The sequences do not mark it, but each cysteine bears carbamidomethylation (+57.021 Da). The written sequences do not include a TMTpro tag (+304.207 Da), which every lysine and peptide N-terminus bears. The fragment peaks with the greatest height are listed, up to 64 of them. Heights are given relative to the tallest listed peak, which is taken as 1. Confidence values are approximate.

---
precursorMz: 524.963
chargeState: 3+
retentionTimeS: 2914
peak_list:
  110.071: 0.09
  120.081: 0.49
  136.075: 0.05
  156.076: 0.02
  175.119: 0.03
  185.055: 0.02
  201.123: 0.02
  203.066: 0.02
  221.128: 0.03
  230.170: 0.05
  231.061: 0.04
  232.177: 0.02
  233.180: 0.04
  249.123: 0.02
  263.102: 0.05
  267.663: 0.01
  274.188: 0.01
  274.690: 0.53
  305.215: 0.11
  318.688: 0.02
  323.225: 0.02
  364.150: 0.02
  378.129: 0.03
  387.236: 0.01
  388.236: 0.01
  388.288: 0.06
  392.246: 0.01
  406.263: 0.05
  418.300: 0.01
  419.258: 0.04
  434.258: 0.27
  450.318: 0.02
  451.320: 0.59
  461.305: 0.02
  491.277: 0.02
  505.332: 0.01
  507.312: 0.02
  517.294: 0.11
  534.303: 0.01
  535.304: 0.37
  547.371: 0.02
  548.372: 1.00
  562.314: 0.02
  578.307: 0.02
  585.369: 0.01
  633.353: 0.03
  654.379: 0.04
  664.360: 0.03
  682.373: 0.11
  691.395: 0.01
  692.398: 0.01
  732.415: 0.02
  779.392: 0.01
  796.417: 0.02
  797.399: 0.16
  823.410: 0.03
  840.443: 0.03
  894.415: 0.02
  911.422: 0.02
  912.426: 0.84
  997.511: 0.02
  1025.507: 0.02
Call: ETFDDLPK (very high, 99%)
Modified residues: only the fixed ones; Matched intensity: 85%; Bond coverage: 7 of 7; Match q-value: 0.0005; Neutral mass: 1571.867 Da; Stretches of unproven order: none
Fragment matches: 120.081 = immonium F; 203.066 = internal DD-CO; 221.128 = internal TF-CO; 231.061 = internal DD; 249.123 = internal TF; 263.102 = internal FD; 274.690 = y2 2+; 305.215 = tag ion; 364.150 = internal TFD; 378.129 = internal FDD; 406.263 = a1; 434.258 = b1; 451.320 = y1; 507.312 = a2; 517.294 = b2-H2O; 535.304 = b2; 548.372 = y2; 654.379 = a3; 664.360 = b3-H2O; 682.373 = b3; 779.392 = b4-H2O; 797.399 = b4; 894.415 = b5-H2O; 912.426 = b5; 997.511 = a6; 1025.507 = b6

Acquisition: Source species: Homo sapiens. The study extends TMTpro isobaric tagging to a 35-plex set by adding deuterium-containing reporter variants, normalising non-deuterated and deuterated channels as separate sub-plexes joined by a bridge channel. The approach was applied to compare protein expression between human cell lines and to a cysteine chemoproteomics experiment for compounds binding Pin1 cysteine-113. Conditions of this sample: material: cells. The digestion used trypsin. MS2 fragmentation method: HCD.